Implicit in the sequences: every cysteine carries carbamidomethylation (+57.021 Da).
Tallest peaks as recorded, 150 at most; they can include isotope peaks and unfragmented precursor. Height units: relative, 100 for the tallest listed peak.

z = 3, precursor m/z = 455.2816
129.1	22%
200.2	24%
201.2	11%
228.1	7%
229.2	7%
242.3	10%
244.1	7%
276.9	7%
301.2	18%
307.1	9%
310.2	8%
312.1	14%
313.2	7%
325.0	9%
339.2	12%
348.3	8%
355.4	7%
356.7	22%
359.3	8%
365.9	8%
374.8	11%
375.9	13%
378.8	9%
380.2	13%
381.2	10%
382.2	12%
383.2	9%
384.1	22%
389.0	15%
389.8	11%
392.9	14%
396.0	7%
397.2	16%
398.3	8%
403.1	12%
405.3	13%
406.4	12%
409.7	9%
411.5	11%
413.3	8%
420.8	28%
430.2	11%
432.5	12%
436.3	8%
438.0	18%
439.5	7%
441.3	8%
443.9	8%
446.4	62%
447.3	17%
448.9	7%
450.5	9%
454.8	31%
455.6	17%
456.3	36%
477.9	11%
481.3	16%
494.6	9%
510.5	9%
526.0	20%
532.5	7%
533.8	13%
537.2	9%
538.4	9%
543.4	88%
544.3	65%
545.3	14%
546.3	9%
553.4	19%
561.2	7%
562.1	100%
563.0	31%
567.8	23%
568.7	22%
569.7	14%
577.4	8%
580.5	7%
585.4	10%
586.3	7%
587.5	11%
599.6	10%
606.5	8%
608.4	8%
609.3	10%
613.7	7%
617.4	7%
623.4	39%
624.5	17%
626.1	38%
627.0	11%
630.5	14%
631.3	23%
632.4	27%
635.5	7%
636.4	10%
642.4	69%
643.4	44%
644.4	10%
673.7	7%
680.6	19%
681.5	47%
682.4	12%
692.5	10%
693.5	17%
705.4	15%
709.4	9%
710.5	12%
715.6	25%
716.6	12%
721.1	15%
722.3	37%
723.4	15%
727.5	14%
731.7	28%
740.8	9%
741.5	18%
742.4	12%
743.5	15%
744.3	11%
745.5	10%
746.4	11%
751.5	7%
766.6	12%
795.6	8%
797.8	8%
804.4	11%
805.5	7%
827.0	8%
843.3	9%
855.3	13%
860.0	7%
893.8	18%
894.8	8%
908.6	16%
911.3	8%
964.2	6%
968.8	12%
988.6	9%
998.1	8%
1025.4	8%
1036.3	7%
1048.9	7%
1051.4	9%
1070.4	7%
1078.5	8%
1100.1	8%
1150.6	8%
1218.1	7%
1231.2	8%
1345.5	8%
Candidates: {"LKPGLNVVLEGPK": "99%"}
Mods: none | Chemical formula: C63H110N16O17 | Precursor mass error: -0.4 ppm | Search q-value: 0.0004 | Protein match: Probable rRNA-processing protein EBP2 (EBNA1BP2, Q99848) | Location: 32-44 | Organism: Homo sapiens | Observed mass: 1362.823 Da
Fragment annotation:
y1-H2O: 129.1
b2: 242.3
y2: 244.1
y3: 301.2
b6++: 312.1
b3: 339.2
b8++: 411.5
y4: 430.2
b10++: 532.5
y5: 543.4
y11++: 562.1
b12++: 609.3
b6: 623.4
b6 isotope: 624.5
y12++: 626.1
y6: 642.4
b7: 722.3
b7 isotope: 723.4
y7: 741.5
y8: 855.3

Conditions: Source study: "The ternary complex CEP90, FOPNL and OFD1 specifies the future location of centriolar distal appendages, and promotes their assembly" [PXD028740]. organism=Homo sapiens. The sample: strain: HEK293 Flp-In T-REx; material: centrosome-nucleus complexes; extract: streptavidin pull-down (BioID). Cleaved with trypsin. Instrument: Orbitrap Fusion, CID. MS2 resolution: low (0.5 m/z tolerance).